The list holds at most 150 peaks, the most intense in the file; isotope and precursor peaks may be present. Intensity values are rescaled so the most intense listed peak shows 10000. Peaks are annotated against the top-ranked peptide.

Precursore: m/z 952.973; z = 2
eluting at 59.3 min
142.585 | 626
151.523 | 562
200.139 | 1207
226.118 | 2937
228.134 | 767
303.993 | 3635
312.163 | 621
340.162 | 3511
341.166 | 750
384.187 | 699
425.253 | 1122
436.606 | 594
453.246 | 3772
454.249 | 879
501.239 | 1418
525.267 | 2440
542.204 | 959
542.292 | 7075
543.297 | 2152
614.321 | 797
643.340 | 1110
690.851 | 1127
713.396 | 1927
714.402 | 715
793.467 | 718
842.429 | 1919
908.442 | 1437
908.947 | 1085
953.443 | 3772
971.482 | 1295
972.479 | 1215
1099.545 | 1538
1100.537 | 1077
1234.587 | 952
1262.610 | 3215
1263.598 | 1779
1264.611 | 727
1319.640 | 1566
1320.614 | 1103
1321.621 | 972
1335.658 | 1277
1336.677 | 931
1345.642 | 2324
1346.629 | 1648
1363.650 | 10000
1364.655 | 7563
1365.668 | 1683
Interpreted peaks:
ion	m/z
y5	542.292
y6 +T	643.340
b4	501.239
b5 +I	614.321
b6 +V	713.396
b7 +E	842.429
b8 +E	971.482
b9 +Q	1099.545
b10 +Y	1262.610
b11 +T	1363.650
b15++	908.442
y5-NH3	525.267
b11-H2O	1345.642
a11	1335.658
int(NL-CO)	200.139
int(PQ)	226.118
int(NL)	228.134
int(PQN)	340.162
int(PQNL)	453.246
int(PQN) iso1	341.166
int(PQNL) iso1	454.249
y5 iso1	543.297
b6 iso1	714.402
b15++ iso1	908.947
b8 iso1	972.479
b11 iso1	1364.655
b11 iso2	1365.668
Assignment: RTNEIVEEQYTPQNLA
Confidence: firm
Modifications: none; Elemental formula: C81H129N23O30; Monoisotopic mass: 1903.9276 Da; Intensity explained: 72%; Bond coverage: 9 of 15; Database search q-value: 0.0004; From protein: Secretogranin-2 (SCG2, P20616); Location: 180-195; Protein's organism: Bos taurus; Observed mass: 1903.931 Da; Stretches of unproven order: R1-E4, P12-L15

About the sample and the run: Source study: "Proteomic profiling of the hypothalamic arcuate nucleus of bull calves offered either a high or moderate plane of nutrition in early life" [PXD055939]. Species sampled: Bos taurus. Sample conditions: material: hypothalamic arcuate nucleus. Proteolysis: trypsin. How were the spectra acquired? On Q Exactive HF, using HCD.